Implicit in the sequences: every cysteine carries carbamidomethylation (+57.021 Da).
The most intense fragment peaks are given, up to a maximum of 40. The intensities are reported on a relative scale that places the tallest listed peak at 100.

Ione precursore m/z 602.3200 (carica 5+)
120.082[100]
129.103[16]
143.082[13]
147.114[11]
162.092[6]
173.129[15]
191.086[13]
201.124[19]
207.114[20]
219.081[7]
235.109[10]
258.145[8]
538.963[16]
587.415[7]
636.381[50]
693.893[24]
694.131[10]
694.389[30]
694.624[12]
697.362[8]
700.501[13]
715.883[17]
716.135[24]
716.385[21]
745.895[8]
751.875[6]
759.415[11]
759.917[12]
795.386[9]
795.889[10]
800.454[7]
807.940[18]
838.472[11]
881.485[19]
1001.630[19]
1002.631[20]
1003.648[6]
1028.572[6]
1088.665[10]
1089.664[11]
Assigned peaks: {"147.114": "y(1) +K", "636.381": "y(10)^2", "693.893": "y(11)^2 +D", "759.415": "y(12)^2 +M", "807.940": "y(13)^2 +P", "538.963": "y(13)^3", "838.472": "y(21)^3", "881.485": "y(22)^3 +E", "235.109": "b(2) +FS", "697.362": "b(12)^2", "745.895": "b(13)^2 +P", "129.103": "y(1)-18", "258.145": "y(2)-17", "207.114": "a(2)", "173.129": "int(LS-28)", "191.086": "int(SM-28)", "201.124": "int(LS)", "219.081": "int(SM)", "120.082": "imm. F", "694.389": "y(11)^2 iso1", "759.917": "y(12)^2 iso1"}
Proposed sequence: FSMEDVSKRLSLPMDIRLPQEFLQK 90%
Modified residues: none; Monoisotopic mass: 3006.5671 Da; Cleavages seen: 8 of 24; Neutral mass: 3006.564 Da; Residues the ladder does not order: F1-S2, D5-L12, I16-Q24

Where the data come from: The origin of the sample is Homo sapiens. Cleaved with trypsin. Spectra were acquired by HCD fragmentation.